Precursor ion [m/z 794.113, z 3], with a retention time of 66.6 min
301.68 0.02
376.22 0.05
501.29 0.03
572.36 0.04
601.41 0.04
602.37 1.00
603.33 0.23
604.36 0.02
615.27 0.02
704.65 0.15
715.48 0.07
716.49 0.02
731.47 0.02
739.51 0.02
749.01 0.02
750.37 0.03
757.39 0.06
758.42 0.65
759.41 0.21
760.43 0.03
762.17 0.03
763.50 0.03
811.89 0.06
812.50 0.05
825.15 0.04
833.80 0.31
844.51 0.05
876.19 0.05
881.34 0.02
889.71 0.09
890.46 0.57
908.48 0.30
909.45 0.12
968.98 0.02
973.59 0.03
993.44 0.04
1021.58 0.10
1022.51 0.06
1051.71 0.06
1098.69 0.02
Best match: (+229.16)-LSAAWPPVENLEEIPEK(+229.16) 0.99
Mods: a TMT 6/10/11-plex tag on the N-terminus and a TMT 6/10/11-plex tag on K17; Matched intensity: 75%; Bond coverage: 10 of 16; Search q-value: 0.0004; Neutral mass: 2379.317 Da
Assigned peaks: {"y3": 602.37, "b5": 758.42, "b14++": 890.46, "b13++": 833.80, "y3 iso1": 603.33, "b5 iso1": 759.41, "b11++": 704.65, "y4": 715.48, "y12++": 811.89, "b8": 1051.71, "y1": 376.22, "y5": 844.51, "b4": 572.36, "y11++": 763.50, "b3": 501.29, "y6": 973.59, "y4 iso1": 716.49, "y3++": 301.68}

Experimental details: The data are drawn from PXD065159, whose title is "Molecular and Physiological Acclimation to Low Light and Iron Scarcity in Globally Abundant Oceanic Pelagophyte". The sample is from Pelagomonas calceolata. Sample conditions: strain: CCMP1756; material: cells; medium: Aquil synthetic seawater; mixed conditions: iron replete, deplete and resupply at high and low light, day and night, plus pooled reference; fraction: 9. Proteolytic enzyme: trypsin. Instrument: LTQ Orbitrap Velos, CID. Fragment masses are of low resolution, good to about 0.5 m/z.